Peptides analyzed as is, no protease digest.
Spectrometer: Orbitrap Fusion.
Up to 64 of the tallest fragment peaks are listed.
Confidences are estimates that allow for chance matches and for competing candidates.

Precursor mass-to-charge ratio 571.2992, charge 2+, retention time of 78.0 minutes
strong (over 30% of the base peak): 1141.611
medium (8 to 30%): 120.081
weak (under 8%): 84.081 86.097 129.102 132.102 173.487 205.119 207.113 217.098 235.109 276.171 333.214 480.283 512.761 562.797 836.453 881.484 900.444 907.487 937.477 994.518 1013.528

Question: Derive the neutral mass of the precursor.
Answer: Neutral mass: 1140.584 Da; formula: (m/z − 1.00728) × 2.

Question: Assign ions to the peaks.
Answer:
205.119,y2 +SV
333.214,y3 +K
480.283,y4 +F
836.453,y7 +ENI
907.487,y8 +A
994.518,y9 +S
235.109,b2 +FS
937.477,b8
512.761,b9 2+ +S
217.098,b2-H2O
207.113,a2
84.081,Imm-K-NH3
86.097,Imm-L/I
120.081,Imm-F

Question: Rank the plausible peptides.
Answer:
1. FSAENIFKSV: 99%

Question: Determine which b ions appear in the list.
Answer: b2, b8 and b9.

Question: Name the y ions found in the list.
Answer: y2, y3, y4, y7, y8 and y9.

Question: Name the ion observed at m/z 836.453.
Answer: The m/z 836.453 peak is y7, meaning the last 7 residues (ENIFKSV), charge 1+.

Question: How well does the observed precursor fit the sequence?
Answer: Calc. m/z 571.2980, error +2.0 ppm.